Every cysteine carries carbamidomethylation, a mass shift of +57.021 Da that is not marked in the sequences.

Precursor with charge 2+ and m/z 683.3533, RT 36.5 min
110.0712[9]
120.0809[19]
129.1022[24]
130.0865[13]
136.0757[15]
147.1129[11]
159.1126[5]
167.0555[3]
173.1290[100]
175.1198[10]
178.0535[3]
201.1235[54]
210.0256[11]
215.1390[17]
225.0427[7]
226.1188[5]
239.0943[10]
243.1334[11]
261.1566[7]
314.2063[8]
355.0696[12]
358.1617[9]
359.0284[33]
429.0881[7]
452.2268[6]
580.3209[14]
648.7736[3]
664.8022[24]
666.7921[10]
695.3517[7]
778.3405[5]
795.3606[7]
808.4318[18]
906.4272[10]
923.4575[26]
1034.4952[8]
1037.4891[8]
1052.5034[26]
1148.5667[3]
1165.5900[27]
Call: SILEDLDRYNK (99%)
Modified residues: none
Formula: C59H96N16O21
Theoretical neutral mass: 1364.6936 Da
Protein match: Cilia- and flagella-associated protein 61 (CFAP61, Q8NHU2)
Precursor neutral mass: 1364.692 Da
Order not fixed by the main ion series: S1-I2, R8-Y9
Interpreted peaks:
129.1022	y1-H2O+
130.0865	y1-NH3+
136.0757	immonium Y
147.1129	y1+
173.1290	a2+
201.1235	b2+
215.1390	LE-CO internal
243.1334	LE internal
261.1566	y2+
314.2063	b3+
358.1617	LED internal
580.3209	y4+
695.3517	y5+
808.4318	y6+
906.4272	y7-NH3+
923.4575	y7+
1034.4952	y8-H2O+
1052.5034	y8+
1148.5667	y9-NH3+
1165.5900	y9+

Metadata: The sample was taken from Homo sapiens. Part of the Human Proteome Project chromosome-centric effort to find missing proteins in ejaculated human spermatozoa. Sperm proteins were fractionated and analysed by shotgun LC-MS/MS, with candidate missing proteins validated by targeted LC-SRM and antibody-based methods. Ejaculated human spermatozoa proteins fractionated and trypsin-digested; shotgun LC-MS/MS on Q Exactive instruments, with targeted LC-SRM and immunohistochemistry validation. Sample conditions: material: ejaculated spermatozoa. Proteolytic enzyme: trypsin. Peptide fragmentation: HCD.